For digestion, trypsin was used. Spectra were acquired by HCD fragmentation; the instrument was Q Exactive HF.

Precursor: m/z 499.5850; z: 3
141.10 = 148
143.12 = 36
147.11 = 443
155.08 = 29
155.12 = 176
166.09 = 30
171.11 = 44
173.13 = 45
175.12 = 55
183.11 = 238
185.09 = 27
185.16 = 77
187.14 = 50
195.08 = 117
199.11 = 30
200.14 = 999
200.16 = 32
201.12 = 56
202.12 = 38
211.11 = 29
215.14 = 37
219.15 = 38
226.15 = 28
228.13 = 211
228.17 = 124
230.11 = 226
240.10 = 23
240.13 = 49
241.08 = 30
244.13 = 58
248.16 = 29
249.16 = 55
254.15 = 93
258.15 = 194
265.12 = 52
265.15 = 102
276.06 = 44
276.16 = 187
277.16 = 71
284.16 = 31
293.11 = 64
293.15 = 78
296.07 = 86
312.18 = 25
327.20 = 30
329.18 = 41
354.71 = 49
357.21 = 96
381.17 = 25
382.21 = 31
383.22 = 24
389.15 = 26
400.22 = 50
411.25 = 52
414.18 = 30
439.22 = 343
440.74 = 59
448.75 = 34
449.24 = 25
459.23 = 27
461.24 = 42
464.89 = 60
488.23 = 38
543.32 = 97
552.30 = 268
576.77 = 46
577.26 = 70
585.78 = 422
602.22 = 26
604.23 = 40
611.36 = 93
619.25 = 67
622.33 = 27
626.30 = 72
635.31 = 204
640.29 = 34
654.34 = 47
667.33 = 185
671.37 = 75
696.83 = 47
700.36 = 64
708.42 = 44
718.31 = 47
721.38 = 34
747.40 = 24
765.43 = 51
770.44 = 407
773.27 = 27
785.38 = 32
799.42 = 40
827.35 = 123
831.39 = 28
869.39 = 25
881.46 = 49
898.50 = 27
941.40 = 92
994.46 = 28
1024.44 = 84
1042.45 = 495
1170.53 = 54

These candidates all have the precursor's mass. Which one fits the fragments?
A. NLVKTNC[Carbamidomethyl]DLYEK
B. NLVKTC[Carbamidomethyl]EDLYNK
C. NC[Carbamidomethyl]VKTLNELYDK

A fits best.

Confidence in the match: almost certain
Fragment ions: y1 at 147.11; a2 at 200.14; b2-NH3 at 211.11; b4-H2O++ at 219.15; b2 at 228.13; int(LY-CO) at 249.16; y2-H2O at 258.15; int(YE-CO) at 265.12; int(C[Carbamidomethyl]D) at 276.06; y2 at 276.16; int(LY) at 277.16; int(YE) at 293.11; b3 at 327.20; int(C[Carbamidomethyl]DL) at 389.15; y6++ at 414.18; y3 at 439.22; y4 at 552.30; y9-H2O++ at 576.77; y9-NH3++ at 577.26; y9++ at 585.78; y10-H2O++ at 626.30; y10++ at 635.31; y5 at 667.33; y6 at 827.35; y7 at 941.40; y8-H2O at 1024.44; y8 at 1042.45